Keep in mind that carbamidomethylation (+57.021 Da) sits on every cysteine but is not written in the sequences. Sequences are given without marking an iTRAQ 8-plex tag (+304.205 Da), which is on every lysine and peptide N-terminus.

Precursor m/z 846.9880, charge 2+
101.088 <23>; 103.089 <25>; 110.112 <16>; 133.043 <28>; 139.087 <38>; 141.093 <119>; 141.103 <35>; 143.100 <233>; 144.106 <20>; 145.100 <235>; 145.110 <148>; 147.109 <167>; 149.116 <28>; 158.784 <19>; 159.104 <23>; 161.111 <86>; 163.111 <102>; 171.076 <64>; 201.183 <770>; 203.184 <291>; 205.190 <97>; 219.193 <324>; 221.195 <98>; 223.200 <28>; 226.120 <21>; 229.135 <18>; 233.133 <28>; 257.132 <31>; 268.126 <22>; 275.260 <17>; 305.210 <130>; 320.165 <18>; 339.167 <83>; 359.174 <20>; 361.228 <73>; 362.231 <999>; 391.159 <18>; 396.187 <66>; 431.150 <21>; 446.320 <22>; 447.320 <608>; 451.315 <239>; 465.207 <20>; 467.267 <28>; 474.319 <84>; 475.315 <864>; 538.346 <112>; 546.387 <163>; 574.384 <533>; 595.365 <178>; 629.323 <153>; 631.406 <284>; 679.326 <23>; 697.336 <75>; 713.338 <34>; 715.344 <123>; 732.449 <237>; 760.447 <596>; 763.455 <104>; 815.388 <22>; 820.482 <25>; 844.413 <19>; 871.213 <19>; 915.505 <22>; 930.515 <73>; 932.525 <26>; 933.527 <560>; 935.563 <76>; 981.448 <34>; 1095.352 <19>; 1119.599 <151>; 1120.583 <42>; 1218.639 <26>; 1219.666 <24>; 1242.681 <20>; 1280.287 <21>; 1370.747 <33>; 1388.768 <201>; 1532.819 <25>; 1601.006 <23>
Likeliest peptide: GLVGEP(+15.99)GPAGSK
Confidence: high
Other candidates: n/a
Theoretical neutral mass: 1691.9668 Da | Mass error: -3.1 ppm | Bond coverage: 10 of 11 | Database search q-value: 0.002 | Taxon: Homo sapiens | Order not shown by the fragments: P8-A9
Peak identities:
internal-P(+15.99)G	171.08
internal-GPA	226.12
internal-P(+15.99)GP	268.13
whole tag	305.21
internal-P(+15.99)GPA	339.17
b1	362.23
internal-P(+15.99)GPAG	396.19
a2	447.32
y1	451.32
y7(2+)	467.27
b2	475.32
y2	538.35
a3	546.39
b3	574.38
y3	595.37
b4	631.41
a5	732.45
b5	760.45
y5	763.46
y6	820.48
y7-18	915.51
b7	930.52
y7	933.53
y9	1119.60
y10	1218.64

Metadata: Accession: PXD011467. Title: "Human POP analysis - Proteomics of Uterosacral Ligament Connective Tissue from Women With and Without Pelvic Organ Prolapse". Sampled organism(s): Homo sapiens. Sample conditions: material: uterosacral ligament connective tissue. The proteins had been digested by trypsin. The instrument was Q Exactive.